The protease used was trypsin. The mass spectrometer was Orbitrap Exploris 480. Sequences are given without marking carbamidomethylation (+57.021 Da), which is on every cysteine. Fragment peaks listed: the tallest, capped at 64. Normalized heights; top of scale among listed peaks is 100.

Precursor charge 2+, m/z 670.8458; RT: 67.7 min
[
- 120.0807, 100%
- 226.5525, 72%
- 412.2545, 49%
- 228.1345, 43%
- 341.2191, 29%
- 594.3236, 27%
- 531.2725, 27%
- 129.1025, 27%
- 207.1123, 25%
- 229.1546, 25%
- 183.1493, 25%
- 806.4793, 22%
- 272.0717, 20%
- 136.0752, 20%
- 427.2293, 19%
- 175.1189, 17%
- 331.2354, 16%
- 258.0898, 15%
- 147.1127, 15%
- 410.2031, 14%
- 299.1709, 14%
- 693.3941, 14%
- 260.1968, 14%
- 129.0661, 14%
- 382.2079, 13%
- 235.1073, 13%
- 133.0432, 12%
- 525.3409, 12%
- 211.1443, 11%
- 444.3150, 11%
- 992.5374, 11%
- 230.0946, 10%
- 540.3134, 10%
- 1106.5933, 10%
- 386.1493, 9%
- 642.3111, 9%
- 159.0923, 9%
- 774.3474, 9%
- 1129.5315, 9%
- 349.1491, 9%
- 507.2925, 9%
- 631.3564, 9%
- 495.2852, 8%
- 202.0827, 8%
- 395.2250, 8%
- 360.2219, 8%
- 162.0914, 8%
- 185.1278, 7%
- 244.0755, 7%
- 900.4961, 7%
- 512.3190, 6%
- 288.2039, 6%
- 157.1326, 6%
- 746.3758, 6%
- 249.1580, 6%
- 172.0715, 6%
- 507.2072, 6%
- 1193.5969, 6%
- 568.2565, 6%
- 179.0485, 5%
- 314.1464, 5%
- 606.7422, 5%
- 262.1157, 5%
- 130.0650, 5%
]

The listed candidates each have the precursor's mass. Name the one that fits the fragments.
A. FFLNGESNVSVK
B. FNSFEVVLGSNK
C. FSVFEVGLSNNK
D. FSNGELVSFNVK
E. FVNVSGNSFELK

D
b and y ions that find a matching peak: 2 for A, 5 for B, 4 for C, 11 for D and 3 for E.

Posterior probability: 0.99
Peak identities:
* 147.1127 = y1
* 360.2219 = y3
* 507.2925 = y4
* 594.3236 = y5
* 693.3941 = y6
* 806.4793 = y7
* 992.5374 = y9
* 1106.5933 = y10
* 1193.5969 = y11
* 235.1073 = b2
* 349.1491 = b3
* 129.1025 = y1-H2O
* 229.1546 = y2-NH3
* 395.2250 = y7-NH3^2
* 207.1123 = a2
* 120.0807 = immonium F